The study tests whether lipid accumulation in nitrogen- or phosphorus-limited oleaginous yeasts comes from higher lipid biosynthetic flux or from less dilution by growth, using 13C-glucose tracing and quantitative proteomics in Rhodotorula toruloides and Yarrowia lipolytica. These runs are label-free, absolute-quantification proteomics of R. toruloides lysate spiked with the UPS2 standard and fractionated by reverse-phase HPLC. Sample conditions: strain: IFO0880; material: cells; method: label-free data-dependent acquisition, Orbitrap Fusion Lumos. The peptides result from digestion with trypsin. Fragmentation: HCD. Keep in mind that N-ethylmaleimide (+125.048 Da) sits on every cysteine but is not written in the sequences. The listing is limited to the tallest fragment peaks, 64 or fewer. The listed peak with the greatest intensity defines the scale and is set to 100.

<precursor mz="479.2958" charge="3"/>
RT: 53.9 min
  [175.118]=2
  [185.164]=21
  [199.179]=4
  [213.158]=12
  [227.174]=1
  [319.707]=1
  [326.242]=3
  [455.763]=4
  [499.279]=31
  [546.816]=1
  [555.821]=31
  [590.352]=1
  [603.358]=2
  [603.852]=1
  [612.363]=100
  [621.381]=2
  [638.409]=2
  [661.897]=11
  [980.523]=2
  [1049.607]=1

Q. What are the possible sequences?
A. LVLISGNTPPLRR
ID confidence: very strong
Not ruled out: none

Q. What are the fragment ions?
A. 175.12 = y1+ | 185.16 = a2+ | 199.18 = int LI-CO | 213.16 = b2+ | 227.17 = int LI | 319.71 = y5++ | 326.24 = b3+ | 455.76 = y8++ | 499.28 = y9++ | 546.82 = y10-H2O++ | 555.82 = y10++ | 603.36 = y11-H2O++ | 603.85 = y11-NH3++ | 612.36 = y11++ | 621.38 = y5-NH3+ | 638.41 = y5+ | 661.90 = y12++ | 980.52 = y9-NH3+

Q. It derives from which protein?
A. 60S ribosomal protein L30 (AAT19DRAFT_8647, A0A2T0AHU8, Rhodotorula toruloides), residues 238 to 250; number of other genes with the same peptide: 3.

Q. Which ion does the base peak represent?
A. m/z 612.363: y11++, the last 11 residues (LISGNTPPLRR), charge 2+.

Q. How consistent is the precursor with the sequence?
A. Expected m/z 479.2963; deviation -1.1 ppm.